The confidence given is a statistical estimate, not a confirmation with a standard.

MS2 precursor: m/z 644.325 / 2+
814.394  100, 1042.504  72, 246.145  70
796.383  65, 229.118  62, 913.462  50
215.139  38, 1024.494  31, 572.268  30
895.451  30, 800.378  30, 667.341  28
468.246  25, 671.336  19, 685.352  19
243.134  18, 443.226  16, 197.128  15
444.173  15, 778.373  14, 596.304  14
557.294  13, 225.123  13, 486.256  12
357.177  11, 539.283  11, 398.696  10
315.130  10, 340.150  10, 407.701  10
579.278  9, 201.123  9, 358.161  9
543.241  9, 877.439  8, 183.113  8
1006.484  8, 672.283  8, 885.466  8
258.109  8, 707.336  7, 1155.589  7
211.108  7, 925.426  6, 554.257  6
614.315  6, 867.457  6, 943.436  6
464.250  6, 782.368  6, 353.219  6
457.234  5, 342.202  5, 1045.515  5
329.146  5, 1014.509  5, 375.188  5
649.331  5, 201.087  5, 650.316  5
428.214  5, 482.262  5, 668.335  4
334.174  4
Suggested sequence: ELKDAGAEVELN (high, 99%)
Modified residues: none | Calculated mass: 1286.6354 Da | Backbone bonds with an ion: 9 of 11 | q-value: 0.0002 | Protein match: Large ribosomal subunit protein bL12 (rplL, Q8KG16) | Organism: Chlorobaculum tepidum | Measured neutral mass: 1286.635 Da | Stretches of unproven order: E1-L2, K3-D4
Fragment assignments: 814.394: b8, 1042.504: b10, 246.145: y2, 796.383: b8-H2O, 229.118: y2-NH3, 913.462: b9, 215.139: a2, 1024.494: b10-H2O, 895.451: b9-H2O, 667.341: b7-H2O, 468.246: b4-H2O, 685.352: b7, 243.134: b2, 596.304: b6-H2O, 557.294: b5, 225.123: b2-H2O, 486.256: b4, 357.177: y3-H2O, 539.283: b5-H2O, 398.696: b8-H2O^2, 315.130: internal-DAGA, 407.701: b8^2, 358.161: y3-NH3, 885.466: a9, 258.109: internal-GAE, 1155.589: b11, 614.315: b6, 353.219: b3-H2O, 457.234: b9^2, 342.202: internal-VEL, 1045.515: y10, 329.146: internal-AGAE, 1014.509: a10, 375.188: y3, 201.087: internal-AE, 334.174: b7-H2O^2

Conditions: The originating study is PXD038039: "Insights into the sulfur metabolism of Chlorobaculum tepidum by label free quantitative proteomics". Organism of origin: Chlorobaculum tepidum TLS. Recorded for this sample: material: extracellular sulfur globules; time: 20 hours post incubation. The proteins had been digested by trypsin. Dissociation method: HCD.